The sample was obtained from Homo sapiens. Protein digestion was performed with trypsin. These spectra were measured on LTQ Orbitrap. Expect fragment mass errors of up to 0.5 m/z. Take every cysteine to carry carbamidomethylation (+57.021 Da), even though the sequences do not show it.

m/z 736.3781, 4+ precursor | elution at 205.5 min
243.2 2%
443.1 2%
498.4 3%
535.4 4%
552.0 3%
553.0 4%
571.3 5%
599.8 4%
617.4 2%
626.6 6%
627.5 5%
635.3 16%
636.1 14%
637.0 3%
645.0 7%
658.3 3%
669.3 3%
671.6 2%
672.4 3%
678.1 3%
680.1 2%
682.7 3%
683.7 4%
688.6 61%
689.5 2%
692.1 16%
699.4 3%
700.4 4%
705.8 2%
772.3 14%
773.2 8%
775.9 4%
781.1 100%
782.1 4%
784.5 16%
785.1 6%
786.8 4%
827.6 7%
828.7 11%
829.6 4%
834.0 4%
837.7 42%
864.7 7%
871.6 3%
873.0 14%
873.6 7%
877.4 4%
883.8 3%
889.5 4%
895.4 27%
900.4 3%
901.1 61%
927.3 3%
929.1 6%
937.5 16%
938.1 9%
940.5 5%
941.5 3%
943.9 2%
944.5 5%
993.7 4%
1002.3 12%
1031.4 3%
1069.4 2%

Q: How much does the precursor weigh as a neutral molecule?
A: The m/z less the proton mass (1.00728), all multiplied by 4, is 2941.483 Da.

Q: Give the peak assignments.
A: 243.2: b(2); 443.1: b(4); 571.3: b(5); 635.3: b(11)(2+); 688.6: y(13)(2+); 692.1: b(12)(2+); 772.3: y(15)-NH3(2+) or y(15)-H2O(2+); 781.1: y(15)(2+); 784.5: b(14)(2+); 837.7: y(16)(2+); 873.0: y(17)(2+); 901.1: y(25)(3+); 937.5: y(18)(2+); 940.5: b(8); 941.5: b(8) 13C; 1002.3: y(19)(2+); 1031.4: y(10); 1069.4: b(9)

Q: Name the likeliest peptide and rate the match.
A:
1) LEAEKQQLEEALNASQEEEGSLAAAKR (0.99)

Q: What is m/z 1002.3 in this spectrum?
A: For m/z 1002.3, the assignment is y(19)(2+): the last 19 residues (EEALNASQEEEGSLAAAKR), charge 2+.